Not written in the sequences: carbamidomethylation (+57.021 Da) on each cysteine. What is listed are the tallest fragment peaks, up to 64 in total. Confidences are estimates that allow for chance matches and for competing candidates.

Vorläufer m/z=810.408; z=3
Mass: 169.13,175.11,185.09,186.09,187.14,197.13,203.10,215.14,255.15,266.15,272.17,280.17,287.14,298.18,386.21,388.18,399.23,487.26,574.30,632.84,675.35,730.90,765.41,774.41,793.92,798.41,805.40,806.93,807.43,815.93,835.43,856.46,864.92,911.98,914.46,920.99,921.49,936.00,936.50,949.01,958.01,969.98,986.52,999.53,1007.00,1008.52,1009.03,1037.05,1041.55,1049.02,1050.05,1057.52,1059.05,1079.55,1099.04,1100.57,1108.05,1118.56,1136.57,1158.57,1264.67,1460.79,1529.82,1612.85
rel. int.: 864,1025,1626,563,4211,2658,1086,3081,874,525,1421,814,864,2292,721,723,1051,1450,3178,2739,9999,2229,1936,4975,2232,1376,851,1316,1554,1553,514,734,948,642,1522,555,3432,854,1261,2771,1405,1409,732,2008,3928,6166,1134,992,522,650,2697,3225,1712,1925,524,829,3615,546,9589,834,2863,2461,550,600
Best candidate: LTTTGQVTS[Phospho]PVKGASFVTSTNPR
Estimated probability: 0.99
Competing matches: n/a
Modified residues: phosphorylation on S9
Elemental formula: C101H170N29O38P
Share of listed intensity explained: 79%
Precursor neutral mass: 2428.202 Da
Identified fragments: 675.35 y6, 1136.57 y11, 1008.52 y9, 774.41 y7, 187.14 a2, 1007.00 y19++, 1108.05 y21++, 921.49 y8, 1057.52 y20++, 574.30 y5, 215.14 b2, 1264.67 y12, 632.84 y12++, 197.13 b2-H2O, 1460.79 y14, 298.18 b3-H2O, 730.90 y14++, 765.41 y15-H3PO4++, 1079.55 y10, 1059.05 y21-H3PO4++, 185.09 int. TT-H2O, 815.93 y16-H3PO4++, 914.46 y17++, 487.26 y4, 272.17 y2, 969.98 y18-NH3++, 958.01 y19-H3PO4++, 203.10 int. TT, 399.23 b4-H2O, 175.11 int. TT-CO, 864.92 y16++, 255.15 y2-NH3, 287.14 int. TGQ, 805.40 y15-H2O++, 1158.57 y22++, 388.18 int. TTGQ, 386.21 y3, 1049.02 y20-NH3++, 186.09 int. GQ, 1529.82 y15-H3PO4, 1118.56 y11-H2O, 1099.04 y21-H2O++

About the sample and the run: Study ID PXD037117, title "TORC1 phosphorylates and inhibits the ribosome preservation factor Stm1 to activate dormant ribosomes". The study covers Saccharomyces cerevisiae and Homo sapiens. Sample conditions: extract: phosphopeptides (Fe(III)-IMAC enrichment). Source instrument: Orbitrap Fusion Lumos.